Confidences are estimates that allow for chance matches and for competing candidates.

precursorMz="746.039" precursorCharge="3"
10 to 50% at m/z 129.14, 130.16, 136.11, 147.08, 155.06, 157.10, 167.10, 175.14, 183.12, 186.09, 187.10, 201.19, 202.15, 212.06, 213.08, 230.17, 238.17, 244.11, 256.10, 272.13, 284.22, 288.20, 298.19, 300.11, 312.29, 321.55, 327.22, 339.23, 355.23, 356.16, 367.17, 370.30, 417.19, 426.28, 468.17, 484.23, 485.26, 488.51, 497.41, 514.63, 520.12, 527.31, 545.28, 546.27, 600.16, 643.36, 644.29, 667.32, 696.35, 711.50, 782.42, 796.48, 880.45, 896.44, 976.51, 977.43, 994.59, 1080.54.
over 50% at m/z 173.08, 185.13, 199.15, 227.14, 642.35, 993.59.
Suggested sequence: LIPSAVATGTFSPNAS[+79.9663]PGAEIR (very high)
Modifications: phosphorylation on S16
Formula: C95H155N26O34P
Monoisotopic mass: 2235.0937 Da
Backbone bonds with an ion: 8 of 21
Protein match: Serine/threonine-protein kinase N1 (Pkn1, P70268)
Order not shown by the fragments: P3-S12, P13-N14, A15-S16, G18-A19
Identified fragments:
y6	642.35
y10-H3PO4	993.59
a2	199.15
b2	227.14
y10-H3PO4+i	994.59
y1	175.14
y10²⁺	546.27
y2	288.20
y6+i	643.36
y8-H3PO4	782.42
y1-H2O	157.10
y9-H3PO4	896.44
y8	880.45
y5	545.28
y5-H2O	527.31
y3	417.19
y7-H3PO4	711.50

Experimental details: Taxonomy: Mus musculus. Which instrument? Orbitrap Fusion Lumos. Fragment masses are of low resolution, good to about 0.5 m/z.